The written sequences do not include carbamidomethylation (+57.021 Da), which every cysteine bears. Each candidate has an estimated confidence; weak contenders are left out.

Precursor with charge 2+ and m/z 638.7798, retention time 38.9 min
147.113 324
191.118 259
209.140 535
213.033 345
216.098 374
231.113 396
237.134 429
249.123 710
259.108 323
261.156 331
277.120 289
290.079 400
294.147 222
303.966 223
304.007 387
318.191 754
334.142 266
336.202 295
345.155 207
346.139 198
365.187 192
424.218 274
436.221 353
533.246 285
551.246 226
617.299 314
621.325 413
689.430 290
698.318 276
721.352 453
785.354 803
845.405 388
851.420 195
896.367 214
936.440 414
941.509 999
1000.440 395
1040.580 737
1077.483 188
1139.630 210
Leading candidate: EFSQSFDAAM(+15.99)K
P(correct): 0.99
Mods: oxidation on M10 | Molecular formula: C55H81N13O20S | Precursor error: +0.7 ppm | Matched intensity: 40% | Bonds covered: 8 of 10 | From protein: Ubiquitin carboxyl-terminal hydrolase isozyme L5 (UCHL5, Q9XSJ0) | Residues: 116-126 | Protein's organism: Bos taurus | Precursor neutral mass: 1275.545 Da
Peak assignments:
- 147.113: y1
- 249.123: a2
- 259.108: b2-H2O
- 277.120: b2
- 294.147: y2
- 334.142: internal-FDA
- 346.139: b3-H2O
- 365.187: y3
- 436.221: y4
- 533.246: y5-H2O
- 551.246: y5
- 698.318: y6
- 721.352: y7-CH4SO
- 785.354: y7
- 896.367: y8-NH3
- 936.440: y9-CH4SO
- 1000.440: y9

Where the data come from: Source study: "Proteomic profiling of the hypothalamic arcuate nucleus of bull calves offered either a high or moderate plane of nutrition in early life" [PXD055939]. The sample is from Bos taurus. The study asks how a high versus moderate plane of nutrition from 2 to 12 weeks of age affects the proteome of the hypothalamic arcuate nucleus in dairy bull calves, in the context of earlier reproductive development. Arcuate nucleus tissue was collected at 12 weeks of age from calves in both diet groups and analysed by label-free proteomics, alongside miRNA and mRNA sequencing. Conditions of this sample: material: hypothalamic arcuate nucleus. Digested with trypsin. Precursors were fragmented using HCD; instrument: Q Exactive HF.